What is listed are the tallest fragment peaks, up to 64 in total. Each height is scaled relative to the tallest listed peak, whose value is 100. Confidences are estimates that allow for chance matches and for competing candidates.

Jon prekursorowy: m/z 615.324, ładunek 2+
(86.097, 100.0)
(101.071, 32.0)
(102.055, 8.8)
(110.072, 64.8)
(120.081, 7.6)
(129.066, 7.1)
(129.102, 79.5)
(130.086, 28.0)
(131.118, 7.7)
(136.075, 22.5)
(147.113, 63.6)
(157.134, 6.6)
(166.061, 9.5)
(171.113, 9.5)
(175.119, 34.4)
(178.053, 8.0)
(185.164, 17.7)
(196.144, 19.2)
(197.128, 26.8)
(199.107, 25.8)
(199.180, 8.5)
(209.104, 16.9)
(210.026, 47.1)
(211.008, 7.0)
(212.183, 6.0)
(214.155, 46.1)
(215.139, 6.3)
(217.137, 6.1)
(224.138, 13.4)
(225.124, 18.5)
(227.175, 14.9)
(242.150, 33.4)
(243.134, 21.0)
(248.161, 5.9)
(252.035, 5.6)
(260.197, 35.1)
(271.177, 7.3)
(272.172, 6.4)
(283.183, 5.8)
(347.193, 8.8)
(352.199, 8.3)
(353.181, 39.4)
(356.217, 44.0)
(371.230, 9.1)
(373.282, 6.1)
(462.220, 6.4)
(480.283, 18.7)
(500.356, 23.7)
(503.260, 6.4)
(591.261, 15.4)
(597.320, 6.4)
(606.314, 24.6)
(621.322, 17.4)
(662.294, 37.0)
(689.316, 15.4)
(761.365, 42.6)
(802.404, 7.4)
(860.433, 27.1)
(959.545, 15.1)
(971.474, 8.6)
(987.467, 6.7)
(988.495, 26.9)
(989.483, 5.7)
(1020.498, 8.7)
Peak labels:
y_1 147.113
y_3 347.193
y_4 462.220
y_5 591.261
y_6 662.294
y_7 761.365
y_8 860.433
y_9 988.495
b_2 242.150
y_1-H2O 129.102
y_1-NH3 130.086
y_9-NH3 971.474
b_2-H2O 224.138
b_2-NH3 225.124
b_3-H2O 352.199
b_3-NH3 353.181
a_1 101.071
a_2 214.155
precursor-H2O(2+) 606.314
int. VA 171.113
immonium L/I 86.097
immonium E 102.055
Possible sequences:
1. QIQVVAEDAEK 99%
Molecular formula: C52H88N14O20
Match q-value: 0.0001
Order taken from the database: Q1-I2, A9-E10

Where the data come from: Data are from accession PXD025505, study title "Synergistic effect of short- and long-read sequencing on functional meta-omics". Proteins co-extracted from frozen feces (Qiagen AllPrep, APP buffer precipitation); 1 µg run into one SDS gel band, in-gel reduction, alkylation and trypsin digestion; nanoLC-MS/MS with a 120 min gradient on a Q Exactive HF, data-dependent top-10. Recorded for this sample: organism: human gut metagenome; material: feces; clinical group: healthy; extract: protein fraction from sequential DNA/RNA/protein extraction, in-gel tryptic digest. Proteins were cut into peptides with trypsin. Spectra from Q Exactive HF.